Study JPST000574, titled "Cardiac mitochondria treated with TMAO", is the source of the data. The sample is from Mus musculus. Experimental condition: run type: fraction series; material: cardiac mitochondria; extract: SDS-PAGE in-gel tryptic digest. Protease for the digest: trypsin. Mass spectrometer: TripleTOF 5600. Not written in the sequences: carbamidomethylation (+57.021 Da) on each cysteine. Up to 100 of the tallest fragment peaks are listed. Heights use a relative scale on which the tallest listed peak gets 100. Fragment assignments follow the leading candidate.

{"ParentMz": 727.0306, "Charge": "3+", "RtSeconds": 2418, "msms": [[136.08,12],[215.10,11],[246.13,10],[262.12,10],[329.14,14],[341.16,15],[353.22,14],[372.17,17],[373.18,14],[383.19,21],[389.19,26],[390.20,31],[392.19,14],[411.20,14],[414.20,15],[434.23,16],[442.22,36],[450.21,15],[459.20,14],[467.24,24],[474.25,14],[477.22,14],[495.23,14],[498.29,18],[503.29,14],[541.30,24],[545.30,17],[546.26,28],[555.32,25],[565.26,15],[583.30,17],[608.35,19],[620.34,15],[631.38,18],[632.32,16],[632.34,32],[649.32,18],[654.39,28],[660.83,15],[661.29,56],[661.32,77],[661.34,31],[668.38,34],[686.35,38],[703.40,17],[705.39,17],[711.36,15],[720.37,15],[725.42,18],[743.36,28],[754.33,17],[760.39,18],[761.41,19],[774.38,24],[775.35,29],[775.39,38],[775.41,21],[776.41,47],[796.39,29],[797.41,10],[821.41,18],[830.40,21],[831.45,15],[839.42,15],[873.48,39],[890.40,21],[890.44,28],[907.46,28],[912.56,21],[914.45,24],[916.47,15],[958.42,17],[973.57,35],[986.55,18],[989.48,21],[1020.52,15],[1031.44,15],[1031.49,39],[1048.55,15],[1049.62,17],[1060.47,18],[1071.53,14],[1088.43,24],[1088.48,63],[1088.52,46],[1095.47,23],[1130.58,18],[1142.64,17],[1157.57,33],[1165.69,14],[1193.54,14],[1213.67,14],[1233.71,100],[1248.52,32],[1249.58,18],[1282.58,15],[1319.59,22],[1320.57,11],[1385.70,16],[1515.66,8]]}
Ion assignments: 390.20 y3, 503.29 y4, 632.34 y5, 760.39 y6, 873.48 y7, 986.55 y8, 1142.64 y10, 1213.67 y11, 907.46 y16^2, 754.33 b6, 1193.54 b11, 774.38 b14^2, 373.18 y3-17, 743.36 y6-17, 830.40 b15-17^2
Proposed sequence: EHVEVCPDAGVIIQELSQR, probability 90%
Modifications: only the fixed ones | Theoretical neutral mass: 2178.0739 Da | Mass error: -1.8 ppm | Protein match: Protein arginine methyltransferase NDUFAF7, mitochondrial (Ndufaf7, Q9CWG8) | Protein's organism: Mus musculus | Neutral mass: 2178.070 Da